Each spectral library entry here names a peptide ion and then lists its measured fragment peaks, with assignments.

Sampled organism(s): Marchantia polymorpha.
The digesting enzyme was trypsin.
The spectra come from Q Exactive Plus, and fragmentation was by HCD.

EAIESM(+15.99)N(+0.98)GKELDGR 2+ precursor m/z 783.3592
102.055 54 a1
108.053 22
124.833 23
125.243 20
129.102 29
140.799 21
158.091 26 y1-NH3
170.797 24
173.091 82 a2
175.118 58 y1
183.076 73 b2-H2O
201.087 513 b2
210.920 30
219.389 23
232.116 42
232.140 999 y2
232.158 16
243.133 120 internal IE
253.086 25
267.305 22
268.165 121
286.174 25 a3
295.231 22
296.159 204 b3-H2O
314.171 239 b3
330.165 39 internal IES
346.105 33
347.166 107 y3
347.975 34
350.099 43 internal SM(+15.99)N(+0.98)
387.709 35 y7++
415.218 36 a4
425.202 73 b4-H2O
443.213 102 b4
445.223 36 y8++
460.251 163 y4
461.134 45
502.239 32
512.230 40 b5-H2O
518.150 29
530.249 93 b5
544.260 29
562.256 376 y10++
585.772 73
589.292 104 y5
594.775 85 y11-CH4SO++
608.762 59
617.767 91 y11-H2O++
626.775 384 y11++
651.321 120 y12-CH4SO++
651.814 28
674.301 33
683.318 315 y12++
686.832 49
687.343 38
717.385 74 y6
718.834 131 y13++
733.345 79
742.354 437
751.220 51
751.358 877 precursor-CH4SO++
765.348 134
774.369 662
774.852 230 precursor-NH3++
775.405 80
780.864 29
792.312 60 b7
843.434 45
871.416 85 y8-H2O
889.435 524 y8
972.477 138 y9-CH4SO
1036.468 126 y9
1042.479 35
1059.506 188 y10-CH4SO
1068.442 45
1105.505 38 y10-H2O
1106.470 40 b10
1123.502 304 y10
1124.488 76
1188.546 125 y11-CH4SO
1234.516 76
1252.544 279 y11
1270.560 55
1316.542 48
1334.568 174 b12
Est. probability: 0.98